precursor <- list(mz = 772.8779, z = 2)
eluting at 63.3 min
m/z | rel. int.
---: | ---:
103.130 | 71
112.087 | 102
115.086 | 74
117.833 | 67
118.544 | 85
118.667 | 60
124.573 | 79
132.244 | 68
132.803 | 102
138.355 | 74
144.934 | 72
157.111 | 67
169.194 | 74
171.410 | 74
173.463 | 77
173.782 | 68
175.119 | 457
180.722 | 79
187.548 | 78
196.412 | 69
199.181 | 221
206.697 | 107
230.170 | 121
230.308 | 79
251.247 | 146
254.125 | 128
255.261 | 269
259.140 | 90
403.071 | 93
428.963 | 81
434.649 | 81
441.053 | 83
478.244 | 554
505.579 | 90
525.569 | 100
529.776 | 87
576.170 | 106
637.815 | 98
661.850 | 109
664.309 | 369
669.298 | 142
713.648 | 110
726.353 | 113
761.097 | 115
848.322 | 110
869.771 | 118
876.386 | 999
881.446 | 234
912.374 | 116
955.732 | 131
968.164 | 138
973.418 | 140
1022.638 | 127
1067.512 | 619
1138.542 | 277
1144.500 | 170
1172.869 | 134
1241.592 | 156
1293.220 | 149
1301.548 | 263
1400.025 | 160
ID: LLGDNRPDADAMTR
Confidence: 75%
Lower-ranked matches: none
Neutral mass: 1543.741 Da
Explained peaks:
- y(1), 175.119
- y(4), 478.244
- y(6), 664.309
- y(8), 876.386
- b(8), 881.446
- b(10), 1067.512
- b(11), 1138.542
- y(2)-NH3, 259.140
- y(12)-NH3, 1301.548
- a(2), 199.181
- Imm-R-NH3, 112.087

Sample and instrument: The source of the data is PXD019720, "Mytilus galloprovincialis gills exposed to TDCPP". In terms of species, the sample is from Mytilus galloprovincialis. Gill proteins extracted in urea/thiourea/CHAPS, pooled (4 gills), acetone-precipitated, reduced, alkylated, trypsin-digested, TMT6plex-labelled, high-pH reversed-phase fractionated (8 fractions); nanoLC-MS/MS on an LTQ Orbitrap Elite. Recorded for this sample: run type: fraction series; material: gills; mixed conditions: control, solvent control (acetone) and TDCPP 10 µg/L at 7 and 28 days; extract: high pH reversed-phase peptide fraction; fraction: fraction 1. The protein sample was treated with trypsin for digestion. Acquired on LTQ Orbitrap Elite.